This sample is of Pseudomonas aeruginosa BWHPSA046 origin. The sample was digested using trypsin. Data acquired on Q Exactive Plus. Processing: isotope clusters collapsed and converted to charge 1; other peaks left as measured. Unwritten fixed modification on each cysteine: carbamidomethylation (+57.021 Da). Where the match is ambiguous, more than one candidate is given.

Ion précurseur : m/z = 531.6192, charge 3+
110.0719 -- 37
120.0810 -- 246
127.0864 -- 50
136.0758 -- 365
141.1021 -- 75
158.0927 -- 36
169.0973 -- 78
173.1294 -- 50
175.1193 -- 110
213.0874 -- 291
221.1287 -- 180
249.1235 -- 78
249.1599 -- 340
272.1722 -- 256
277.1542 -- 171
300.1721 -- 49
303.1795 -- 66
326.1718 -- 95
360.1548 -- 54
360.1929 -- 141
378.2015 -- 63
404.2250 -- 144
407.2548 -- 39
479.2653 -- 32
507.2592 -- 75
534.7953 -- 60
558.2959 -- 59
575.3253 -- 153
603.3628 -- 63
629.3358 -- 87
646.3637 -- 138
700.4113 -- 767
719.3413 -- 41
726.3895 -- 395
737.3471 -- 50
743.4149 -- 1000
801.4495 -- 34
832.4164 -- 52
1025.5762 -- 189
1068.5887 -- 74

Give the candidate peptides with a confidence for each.
LYTFPDLPAK(carb)TQR
Match probability: 90%

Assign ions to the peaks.
imm. F = 120.08, imm. Y = 136.08, int(PA-CO) = 141.10, y1-NH3+ = 158.09, int(PA) = 169.10, y1+ = 175.12, int(PD) = 213.09, int(TF-CO) = 221.13, int(TF) = 249.12, a2+ = 249.16, b2+ = 277.15, y2+ = 303.18, int(PDL) = 326.17, int(FPD) = 360.15, b3-H2O+ = 360.19, b3+ = 378.20, y3+ = 404.23, b4-H2O+ = 507.26, y9++ = 534.80, y4-NH3+ = 558.30, y4+ = 575.33, y5-NH3+ = 629.34, y5+ = 646.36, b6-H2O+ = 719.34, y6-NH3+ = 726.39, b6+ = 737.35, y6+ = 743.41, b7-H2O+ = 832.42, y9+ = 1068.59

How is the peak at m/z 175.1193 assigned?
For m/z 175.1193, the assignment is y1+: the last residue (R), charge 1+.

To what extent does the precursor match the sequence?
The error is 0.0 ppm relative to the theoretical m/z of 531.6192.

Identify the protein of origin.
Putrescine-binding periplasmic protein SpuD (spuD, Q9I6J1), residues 342 to 354.

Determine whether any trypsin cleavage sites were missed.
Count: 0.